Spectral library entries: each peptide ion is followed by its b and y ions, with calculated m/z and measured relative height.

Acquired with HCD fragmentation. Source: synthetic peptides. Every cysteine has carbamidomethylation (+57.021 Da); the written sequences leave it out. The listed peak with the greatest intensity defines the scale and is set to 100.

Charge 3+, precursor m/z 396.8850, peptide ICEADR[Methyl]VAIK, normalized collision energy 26
(147.113 14) y1
(260.197 4) y2
(274.122 4) b2
(331.234 1) y3
(393.745 5) y7^2
(429.711 1) b7^2
(458.267 25) y8^2
(465.229 3) b8^2
(538.282 100) y9^2
(600.419 3) y5
(786.483 5) y7
(929.451 12) b8

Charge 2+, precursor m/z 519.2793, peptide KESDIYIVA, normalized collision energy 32
(189.123 39) y2
(258.145 3) b2
(345.177 1) b3
(368.679 2) b6^2
(460.204 6) b4
(573.288 32) b5
(736.351 100) b6
(849.435 87) b7
(948.504 4) b8

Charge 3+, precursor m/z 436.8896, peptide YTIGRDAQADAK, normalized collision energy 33
(147.113 51) y1
(218.150 100) y2
(265.118 14) b2
(333.177 13) y3
(404.214 10) y4
(466.233 27) y9^2
(522.775 55) y10^2
(532.273 2) y5
(573.299 49) y11^2
(603.310 4) y6
(706.352 1) b6
(718.337 3) y7
(931.459 5) y9

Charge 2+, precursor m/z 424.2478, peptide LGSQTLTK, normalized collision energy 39
(147.113 56) y1
(171.113 47) b2
(248.160 100) y2
(258.145 8) b3
(361.245 42) y3
(462.292 48) y4
(487.251 5) b5
(590.351 9) y5
(677.383 24) y6
(734.404 73) y7

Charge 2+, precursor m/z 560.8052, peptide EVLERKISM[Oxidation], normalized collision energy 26
(166.053 100) y1
(229.118 39) b2
(253.085 88) y2
(342.202 8) b3
(366.169 13) y3
(390.208 5) y6^2
(434.766 13) b7^2
(446.750 81) y7^2
(471.245 8) b4
(478.282 25) b8^2
(494.264 6) y4
(496.284 49) y8^2
(627.346 7) b5
(650.365 25) y5
(755.441 26) b6
(779.408 33) y6
(868.525 69) b7
(892.492 81) y7
(955.557 50) b8

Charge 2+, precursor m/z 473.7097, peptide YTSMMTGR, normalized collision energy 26
(232.140 2) y2
(265.118 24) b2
(333.188 8) y3
(341.654 1) y6^2
(352.150 2) b3
(392.178 1) y7^2
(464.229 21) y4
(595.269 14) y5
(682.301 100) y6
(783.349 22) y7

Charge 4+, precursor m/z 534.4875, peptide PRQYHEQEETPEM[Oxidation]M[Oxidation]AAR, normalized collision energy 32
(175.119 8) y1
(232.618 3) y4^2
(246.156 15) y2
(254.161 4) b2
(306.136 12) y5^2
(317.193 35) y3
(341.675 7) b5^2
(399.848 1) b9^3
(406.196 14) b6^2
(419.183 31) y7^2
(433.530 4) b10^3
(464.229 37) y4
(470.225 31) b7^2
(534.747 69) b8^2
(545.283 6) b4
(599.268 73) b9^2
(611.264 27) y5
(649.792 100) b10^2
(682.342 16) b5
(740.307 10) y6
(762.839 25) b12^2
(811.385 13) b6
(836.357 4) b13^2
(837.359 9) y7
(939.443 5) b7

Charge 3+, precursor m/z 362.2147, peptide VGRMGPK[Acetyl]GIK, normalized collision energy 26
(147.113 9) y1
(260.197 2) y2
(292.692 3) y5^2
(313.198 1) b3
(317.218 5) y3
(464.773 3) y8^2
(487.324 3) y4
(493.284 100) y9^2
(501.260 4) b5
(584.377 3) y5
(641.398 2) y6
(772.439 1) y7
(825.440 1) b8

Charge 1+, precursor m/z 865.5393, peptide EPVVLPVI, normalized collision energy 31
(227.103 7) b2
(231.170 10) y2
(326.171 36) b3
(328.223 93) y3
(425.239 100) b4
(441.307 34) y4
(538.324 69) b5
(635.376 6) b6

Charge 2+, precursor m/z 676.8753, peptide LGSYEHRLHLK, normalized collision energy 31
(147.113 30) y1
(171.113 46) b2
(258.145 41) b3
(260.197 21) y2
(547.281 2) b9^2
(548.307 100) y8^2
(591.823 42) y9^2
(620.333 4) y10^2
(1093.554 20) b9
(1095.606 67) y8
(1182.638 25) y9
(1206.638 9) b10

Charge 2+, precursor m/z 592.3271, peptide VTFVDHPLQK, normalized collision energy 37
(147.113 14) y1
(201.123 24) b2
(275.171 17) y2
(311.687 3) y5^2
(348.192 6) b3
(369.201 4) y6^2
(388.255 13) y3
(418.735 7) y7^2
(485.308 100) y4
(492.269 10) y8^2
(542.793 6) y9^2
(562.287 7) b5
(622.367 24) y5
(699.346 4) b6
(737.394 25) y6
(836.462 24) y7
(909.483 1) b8
(983.531 20) y8
(1084.579 7) y9

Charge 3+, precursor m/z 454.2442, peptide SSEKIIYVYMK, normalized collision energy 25
(147.113 23) y1
(175.071 17) b2
(221.112 4) y3^2
(270.646 8) y4^2
(273.150 1) b5^2
(278.153 30) y2
(304.114 2) b3
(329.692 2) b6^2
(352.178 15) y5^2
(408.720 5) y6^2
(411.224 5) b7^2
(432.209 21) b4
(441.217 93) y3
(529.309 12) y8^2
(540.285 87) y4
(542.290 3) b9^2
(545.293 93) b5
(593.831 18) y9^2
(637.347 45) y10^2
(658.377 67) b6
(703.348 100) y5
(816.432 20) y6
(821.440 34) b7
(920.509 4) b8
(929.516 14) y7